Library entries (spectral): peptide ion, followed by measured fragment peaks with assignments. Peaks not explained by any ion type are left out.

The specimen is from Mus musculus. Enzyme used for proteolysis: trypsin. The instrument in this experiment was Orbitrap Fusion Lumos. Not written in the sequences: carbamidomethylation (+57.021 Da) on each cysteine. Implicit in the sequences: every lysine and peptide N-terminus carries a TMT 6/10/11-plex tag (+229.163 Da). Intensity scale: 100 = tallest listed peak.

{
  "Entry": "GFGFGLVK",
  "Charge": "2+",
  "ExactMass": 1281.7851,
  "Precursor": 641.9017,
  "peakList": {"120.0811": [11, "imm. F"],"230.1708": [100, "intact tag"],"259.1975": [11, "a1"],"262.1194": [4, "int GFG"],"287.1925": [34, "b1"],"375.2039": [3, "int GFGL"],"376.2769": [67, "y1"],"406.2664": [27, "a2"],"434.2613": [22, "b2"],"463.2880": [4, "a3"],"475.3456": [33, "y2"],"491.2830": [26, "b3"],"588.4301": [11, "y3"],"610.3569": [25, "a4"],"638.3522": [23, "b4"],"645.4517": [27, "y4"],"667.3785": [3, "a5"],"695.3735": [54, "b5"],"780.4628": [32, "a6"],"792.5206": [10, "y5"],"808.4579": [53, "b6"],"849.5416": [18, "y6"],"879.5312": [7, "a7"],"907.5262": [24, "b7"],"996.6106": [8, "y7"]}
}
Confidence in the match: 99%

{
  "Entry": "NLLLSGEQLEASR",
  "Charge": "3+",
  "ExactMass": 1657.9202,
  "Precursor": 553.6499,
  "peakList": {"158.0926": [18, "y1-17"],"159.0766": [9, "int AS"],"175.1192": [56, "y1"],"187.0717": [13, "int GE"],"230.1705": [62, "intact tag"],"262.1511": [9, "y2"],"333.1888": [28, "y3"],"343.1866": [8, "y6-18^2"],"344.2136": [41, "b1"],"429.3029": [25, "a2"],"444.2205": [11, "y4-18"],"457.2979": [100, "b2"],"462.2315": [37, "y4"],"542.3876": [9, "a3"],"570.3821": [95, "b3"],"575.3153": [28, "y5"],"683.4661": [27, "b4"],"686.3480": [14, "y6-17"],"703.3744": [20, "y6"],"770.4985": [13, "b5"],"827.5206": [10, "b6"],"889.4384": [13, "y8"],"976.4704": [20, "y9"]}
}
Confidence in the match: 99%